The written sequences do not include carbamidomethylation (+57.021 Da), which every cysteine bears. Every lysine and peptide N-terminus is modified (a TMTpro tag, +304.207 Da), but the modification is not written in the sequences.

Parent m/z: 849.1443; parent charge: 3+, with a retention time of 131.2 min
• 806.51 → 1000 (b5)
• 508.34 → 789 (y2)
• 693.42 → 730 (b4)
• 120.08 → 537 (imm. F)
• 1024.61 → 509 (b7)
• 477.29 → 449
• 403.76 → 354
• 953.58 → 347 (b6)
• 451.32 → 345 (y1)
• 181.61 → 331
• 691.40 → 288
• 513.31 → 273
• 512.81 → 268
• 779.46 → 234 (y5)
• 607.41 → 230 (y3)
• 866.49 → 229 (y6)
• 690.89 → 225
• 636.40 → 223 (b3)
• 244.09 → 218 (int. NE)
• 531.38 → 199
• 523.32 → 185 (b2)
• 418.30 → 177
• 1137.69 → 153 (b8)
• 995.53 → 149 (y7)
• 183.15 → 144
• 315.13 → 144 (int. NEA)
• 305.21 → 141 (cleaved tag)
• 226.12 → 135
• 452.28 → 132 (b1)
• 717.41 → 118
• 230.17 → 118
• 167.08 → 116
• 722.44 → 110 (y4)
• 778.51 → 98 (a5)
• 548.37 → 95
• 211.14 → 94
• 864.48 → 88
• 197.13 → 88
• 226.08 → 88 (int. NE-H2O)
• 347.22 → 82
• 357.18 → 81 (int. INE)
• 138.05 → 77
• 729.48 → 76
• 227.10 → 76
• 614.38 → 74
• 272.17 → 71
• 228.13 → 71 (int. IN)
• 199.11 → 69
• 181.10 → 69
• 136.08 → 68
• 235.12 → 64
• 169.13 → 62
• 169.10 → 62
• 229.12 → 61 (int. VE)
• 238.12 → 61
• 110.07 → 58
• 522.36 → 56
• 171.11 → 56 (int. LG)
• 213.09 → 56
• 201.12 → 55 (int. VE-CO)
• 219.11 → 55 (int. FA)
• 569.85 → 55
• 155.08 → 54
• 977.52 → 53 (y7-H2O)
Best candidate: FALGIFAINEAVESGDVGK
ID confidence: almost certain, 99%
Modifications: only the fixed ones
Theoretical neutral mass: 2544.4085 Da
Precursor error: +1.0 ppm
Share of listed intensity explained: 60%
Cleavages seen: 15 of 18
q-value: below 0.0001
Protein match: Ras GTPase-activating-like protein IQGAP1 (IQGAP1, P46940)
Order not fixed by the main ion series: N9-V12

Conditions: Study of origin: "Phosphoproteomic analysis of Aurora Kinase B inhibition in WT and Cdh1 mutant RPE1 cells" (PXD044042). Origin (species): Homo sapiens. Sample conditions: strain: RPE1; material: cells; tmt mix: wild type and Cdh1 mutant, barasertib and untreated. The protein sample was treated with trypsin for digestion. Setup: Orbitrap Eclipse, HCD.